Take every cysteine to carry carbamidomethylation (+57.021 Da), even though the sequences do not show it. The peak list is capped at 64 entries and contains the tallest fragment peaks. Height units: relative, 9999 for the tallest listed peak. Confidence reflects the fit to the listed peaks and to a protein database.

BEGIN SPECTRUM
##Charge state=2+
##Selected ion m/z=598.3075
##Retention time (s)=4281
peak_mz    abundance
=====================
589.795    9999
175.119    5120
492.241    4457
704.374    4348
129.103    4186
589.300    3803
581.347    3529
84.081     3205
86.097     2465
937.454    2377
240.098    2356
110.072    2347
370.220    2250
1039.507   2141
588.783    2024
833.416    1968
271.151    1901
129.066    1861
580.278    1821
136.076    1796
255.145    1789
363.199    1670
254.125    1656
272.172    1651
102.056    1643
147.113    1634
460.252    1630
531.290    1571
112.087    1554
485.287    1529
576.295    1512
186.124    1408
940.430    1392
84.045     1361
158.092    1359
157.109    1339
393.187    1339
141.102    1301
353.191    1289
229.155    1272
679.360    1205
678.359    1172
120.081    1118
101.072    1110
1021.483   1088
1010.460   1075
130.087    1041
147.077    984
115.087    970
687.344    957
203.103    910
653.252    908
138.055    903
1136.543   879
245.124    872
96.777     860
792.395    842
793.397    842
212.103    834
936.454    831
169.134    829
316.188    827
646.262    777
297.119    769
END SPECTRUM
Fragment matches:
* 84.05 = Imm-E-H2O
* 86.10 = Imm-L/I
* 102.06 = Imm-E
* 112.09 = Imm-R-NH3
* 136.08 = Imm-Y
* 157.11 = y1-H2O
* 158.09 = y1-NH3
* 175.12 = y1
* 245.12 = y2-NH3
* 363.20 = y3
* 492.24 = y4
* 589.30 = precursor-H2O^2
* 589.80 = precursor-NH3^2
* 687.34 = b6-NH3
* 704.37 = b6
* 833.42 = b7
* 940.43 = y8
* 1039.51 = y9
Candidate: RVYLGDETSR, probability 99%
Modified residues: none; Molecular formula: C50H82N16O18; Calculated mass: 1194.5993 Da; Precursor mass error: +1.0 ppm; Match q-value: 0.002; Termini: one end was not made by the enzyme

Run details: Peptides were generated by digestion with trypsin. How were the spectra acquired? On Q Exactive, using HCD.